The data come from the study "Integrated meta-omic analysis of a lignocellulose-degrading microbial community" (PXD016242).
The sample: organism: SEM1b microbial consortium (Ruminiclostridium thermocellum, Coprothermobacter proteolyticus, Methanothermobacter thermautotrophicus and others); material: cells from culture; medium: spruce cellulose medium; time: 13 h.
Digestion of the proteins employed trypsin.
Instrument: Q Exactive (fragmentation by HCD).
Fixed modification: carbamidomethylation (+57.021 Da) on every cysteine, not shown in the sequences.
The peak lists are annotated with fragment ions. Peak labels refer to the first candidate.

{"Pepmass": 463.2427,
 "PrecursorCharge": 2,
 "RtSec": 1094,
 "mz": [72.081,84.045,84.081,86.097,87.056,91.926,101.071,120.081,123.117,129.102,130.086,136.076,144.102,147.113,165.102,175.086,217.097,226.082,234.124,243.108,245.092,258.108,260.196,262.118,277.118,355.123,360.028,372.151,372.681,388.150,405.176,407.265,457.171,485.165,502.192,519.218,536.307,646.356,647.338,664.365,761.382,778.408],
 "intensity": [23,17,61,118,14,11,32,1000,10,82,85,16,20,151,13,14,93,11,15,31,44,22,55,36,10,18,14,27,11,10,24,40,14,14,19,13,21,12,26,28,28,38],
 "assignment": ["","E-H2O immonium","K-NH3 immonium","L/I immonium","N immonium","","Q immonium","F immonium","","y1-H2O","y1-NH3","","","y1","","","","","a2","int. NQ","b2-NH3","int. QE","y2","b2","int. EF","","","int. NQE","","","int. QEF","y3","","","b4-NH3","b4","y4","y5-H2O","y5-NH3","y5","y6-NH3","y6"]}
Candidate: FNQEFLK
Confidence: 99%
Modified residues: none
Molecular formula: C44H64N10O12
Calculated monoisotopic mass: 924.4705 Da
Error: +0.4 ppm
Share of listed intensity explained: 88%
Bonds covered: 6 of 6
Protein's organism: Coprothermobacter proteolyticus